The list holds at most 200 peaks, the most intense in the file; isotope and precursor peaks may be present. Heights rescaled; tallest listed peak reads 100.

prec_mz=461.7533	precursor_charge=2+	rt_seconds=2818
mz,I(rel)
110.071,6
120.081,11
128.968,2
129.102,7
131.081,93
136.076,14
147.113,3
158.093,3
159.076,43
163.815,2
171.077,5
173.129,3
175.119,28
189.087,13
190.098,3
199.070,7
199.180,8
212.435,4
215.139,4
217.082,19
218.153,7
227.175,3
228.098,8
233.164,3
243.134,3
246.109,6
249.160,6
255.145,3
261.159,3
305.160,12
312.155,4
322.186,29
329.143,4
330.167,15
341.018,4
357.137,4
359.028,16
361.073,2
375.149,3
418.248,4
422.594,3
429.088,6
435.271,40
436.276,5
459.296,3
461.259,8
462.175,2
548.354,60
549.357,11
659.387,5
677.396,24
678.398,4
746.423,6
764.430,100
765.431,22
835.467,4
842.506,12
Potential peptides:
1. SASELIFR (prob. 99%)
Mods: none; Monoisotopic mass: 921.4920 Da; Mass error: +0.1 ppm; Share of listed intensity explained: 83%; Cleavages seen: 7 of 7; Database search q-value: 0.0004; Order not fixed by the main ion series: none
Peak annotations: 175.119 (y1) | 322.186 (y2) | 435.271 (y3) | 548.354 (y4) | 677.396 (y5) | 764.430 (y6) | 835.467 (y7) | 159.076 (b2) | 246.109 (b3) | 375.149 (b4) | 158.093 (y1-17) | 305.160 (y2-17) | 418.248 (y3-17) | 659.387 (y5-18) | 746.423 (y6-18) | 228.098 (b3-18) | 357.137 (b4-18) | 131.081 (a2) | 189.087 (SE-28 internal) | 199.070 (SE-18 internal) | 199.180 (LI-28 internal) | 215.139 (EL-28 internal) | 217.082 (SE internal) | 227.175 (LI internal) | 233.164 (IF-28 internal) | 243.134 (EL internal) | 261.159 (IF internal) | 312.155 (SEL-18 internal) | 330.167 (SEL internal) | 120.081 (F immonium) | 436.276 (y3 isotope) | 549.357 (y4 isotope) | 678.398 (y5 isotope) | 765.431 (y6 isotope)

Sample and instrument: Protein digestion was performed with trypsin.